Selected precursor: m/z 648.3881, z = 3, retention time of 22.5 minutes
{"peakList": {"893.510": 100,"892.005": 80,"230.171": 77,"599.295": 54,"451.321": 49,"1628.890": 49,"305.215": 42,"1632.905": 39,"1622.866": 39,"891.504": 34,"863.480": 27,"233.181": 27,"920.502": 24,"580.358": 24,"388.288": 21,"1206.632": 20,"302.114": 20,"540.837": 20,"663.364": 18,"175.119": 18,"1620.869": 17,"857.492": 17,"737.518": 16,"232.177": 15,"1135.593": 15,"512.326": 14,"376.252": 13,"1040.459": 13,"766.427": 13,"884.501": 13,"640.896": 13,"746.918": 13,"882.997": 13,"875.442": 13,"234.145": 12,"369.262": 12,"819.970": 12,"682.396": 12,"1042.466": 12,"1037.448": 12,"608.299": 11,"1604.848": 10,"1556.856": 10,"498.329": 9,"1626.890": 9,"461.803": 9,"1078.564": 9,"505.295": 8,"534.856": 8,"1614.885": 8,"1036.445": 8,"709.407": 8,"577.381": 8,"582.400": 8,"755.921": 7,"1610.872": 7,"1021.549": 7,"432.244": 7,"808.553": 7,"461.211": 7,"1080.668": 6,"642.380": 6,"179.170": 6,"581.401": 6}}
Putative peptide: (+304.21)-K(+304.21)AGGTGPGEEK(+304.21)
Est. probability: 99%
Alternative assignments: n/a
Theoretical neutral mass: 1942.1305 Da
Bonds covered: 10 of 10
Protein: Acylamino-acid-releasing enzyme (APEH, P13798)
Protein positions: 108-118
Organism: Homo sapiens
Measured neutral mass: 1942.142 Da
Ion assignments:
y1: 451.321
intact tag: 305.215
y5: 863.480
y6: 920.502
y2: 580.358
y10: 1206.632
b6^2: 540.837
b1: 737.518
y9: 1135.593
b5^2: 512.326
y4: 766.427
b10^2: 746.918
b1^2: 369.262
b9^2: 682.396
b4^2: 461.803
y8: 1078.564
y3: 709.407
y7: 1021.549
y5^2: 432.244
b2: 808.553
b6: 1080.668
parent-H2O^3: 642.380

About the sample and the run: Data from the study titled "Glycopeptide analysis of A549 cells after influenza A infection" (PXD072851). Conditions of this sample: organism: Homo sapiens; influenza A virus; strain: A549; material: cells; fraction: F13. Digested with trypsin. Precursors were fragmented using HCD.